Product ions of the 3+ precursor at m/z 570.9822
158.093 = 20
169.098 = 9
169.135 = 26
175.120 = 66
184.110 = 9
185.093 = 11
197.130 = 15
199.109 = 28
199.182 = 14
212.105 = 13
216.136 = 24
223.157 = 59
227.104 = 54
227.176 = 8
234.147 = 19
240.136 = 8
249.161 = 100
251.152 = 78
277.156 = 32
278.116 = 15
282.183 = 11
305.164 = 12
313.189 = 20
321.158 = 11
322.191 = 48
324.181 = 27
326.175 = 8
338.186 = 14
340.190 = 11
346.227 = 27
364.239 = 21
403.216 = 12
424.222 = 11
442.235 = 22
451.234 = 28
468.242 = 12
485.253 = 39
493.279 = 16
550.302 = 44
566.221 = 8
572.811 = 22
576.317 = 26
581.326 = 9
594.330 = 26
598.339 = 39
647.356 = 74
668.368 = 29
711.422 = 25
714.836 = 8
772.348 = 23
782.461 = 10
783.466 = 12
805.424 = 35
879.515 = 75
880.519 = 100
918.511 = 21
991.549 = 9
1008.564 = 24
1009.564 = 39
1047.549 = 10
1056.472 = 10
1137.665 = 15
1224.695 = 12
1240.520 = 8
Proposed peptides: {"LYNPSKEPALIFYR": "almost certain, 99%"}
Modifications: none
Precursor error: +6.2 ppm
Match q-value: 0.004
Protein match: RNase H type-1 domain-containing protein (A0A8R2QTS7)
Position in protein: 541-554
Species: Bombyx mori
Observed mass: 1709.925 Da
Order not shown by the fragments: L1-Y2, N3-K6
Ions assigned:
158.093 = 20 <y1-NH3>
169.098 = 9 <?>
169.135 = 26 <?>
175.120 = 66 <y1>
184.110 = 9 <?>
185.093 = 11 <?>
197.130 = 15 <?>
199.109 = 28 <?>
199.182 = 14 <?>
212.105 = 13 <?>
216.136 = 24 <?>
223.157 = 59 <?>
227.104 = 54 <?>
227.176 = 8 <?>
234.147 = 19 <?>
240.136 = 8 <?>
249.161 = 100 <a2>
251.152 = 78 <?>
277.156 = 32 <b2>
278.116 = 15 <?>
282.183 = 11 <int. PAL>
305.164 = 12 <?>
313.189 = 20 <int. PSK>
321.158 = 11 <y2-NH3>
322.191 = 48 <?>
324.181 = 27 <?>
326.175 = 8 <?>
338.186 = 14 <y2>
340.190 = 11 <?>
346.227 = 27 <?>
364.239 = 21 <?>
403.216 = 12 <?>
424.222 = 11 <?>
442.235 = 22 <int. PSKE>
451.234 = 28 <?>
468.242 = 12 <?>
485.253 = 39 <y3>
493.279 = 16 <?>
550.302 = 44 <?>
566.221 = 8 <?>
572.811 = 22 <?>
576.317 = 26 <?>
581.326 = 9 <?>
594.330 = 26 <?>
598.339 = 39 <y4>
647.356 = 74 <?>
668.368 = 29 <?>
711.422 = 25 <y5>
714.836 = 8 <?>
772.348 = 23 <?>
782.461 = 10 <y6>
783.466 = 12 <?>
805.424 = 35 <?>
879.515 = 75 <y7>
880.519 = 100 <?>
918.511 = 21 <?>
991.549 = 9 <?>
1008.564 = 24 <y8>
1009.564 = 39 <?>
1047.549 = 10 <?>
1056.472 = 10 <?>
1137.665 = 15 <?>
1224.695 = 12 <?>
1240.520 = 8 <?>

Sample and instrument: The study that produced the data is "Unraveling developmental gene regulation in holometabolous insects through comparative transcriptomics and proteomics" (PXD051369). The sample comes from Bombyx mori. Sample conditions: material: whole animal; time: egg, freshly laid (white); stage: egg. Protein cleavage by trypsin. Run on Orbitrap Exploris 480, fragmented with HCD.